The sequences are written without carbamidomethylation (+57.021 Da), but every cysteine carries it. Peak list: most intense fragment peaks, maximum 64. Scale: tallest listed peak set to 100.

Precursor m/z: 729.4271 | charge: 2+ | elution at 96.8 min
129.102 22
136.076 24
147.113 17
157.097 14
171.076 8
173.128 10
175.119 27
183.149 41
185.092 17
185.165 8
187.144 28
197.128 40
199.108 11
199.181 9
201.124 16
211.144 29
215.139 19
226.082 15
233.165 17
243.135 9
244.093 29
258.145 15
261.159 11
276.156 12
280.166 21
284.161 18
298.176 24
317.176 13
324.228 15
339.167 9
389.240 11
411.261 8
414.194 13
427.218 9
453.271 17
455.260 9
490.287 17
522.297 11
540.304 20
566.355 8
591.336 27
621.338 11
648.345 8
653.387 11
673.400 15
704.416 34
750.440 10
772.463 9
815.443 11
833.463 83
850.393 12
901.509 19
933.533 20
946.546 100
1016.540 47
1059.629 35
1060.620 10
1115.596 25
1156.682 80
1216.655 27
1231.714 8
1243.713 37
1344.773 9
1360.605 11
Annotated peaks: 147.113 [y1 +K], 276.156 [y2 +E], 389.240 [y3 +I], 490.287 [y4 +T], 591.336 [y5 +T], 704.416 [y6 +L], 833.463 [y7 +E], 946.546 [y8 +L], 1059.629 [y9 +L], 1156.682 [y10 +P], 1243.713 [y11 +S], 1344.773 [y12 +T], 215.139 [b2 +IT], 129.102 [y1-H2O], 258.145 [y2-H2O], 197.128 [b2-H2O], 284.161 [b3-H2O], 187.144 [a2], 157.097 [int. SP-CO], 183.149 [int. PL-CO], 185.092 [int. SP], 211.144 [int. PL], 243.135 [int. LE], 280.166 [int. SPL-H2O], 298.176 [int. SPL], 324.228 [int. PLL], 411.261 [int. SPLL], 453.271 [int. PLLE], 566.355 [int. PLLEL]
ID: ITSPLLELTTIEK
Match confidence: 0.99
Mods: none | Formula: C66H116N14O22 | Calculated monoisotopic mass: 1456.8389 Da | Precursor mass error: +0.5 ppm | Intensity explained: 61% | Cleavages seen: 12 of 12 | Source protein: Proteasome subunit alpha type (g.15575, A0A1B6EX92) | Precursor neutral mass: 1456.840 Da

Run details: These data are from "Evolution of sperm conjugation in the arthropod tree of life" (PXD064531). Conditions of this sample: organism: Cuerna striata; material: spermatostyles (pooled from several males); extract: SDS-PAGE gel slice, in-gel tryptic digest; fraction: gel slice 3. Proteolysis was carried out with trypsin. Measurements were performed with Orbitrap Fusion Lumos as the instrument.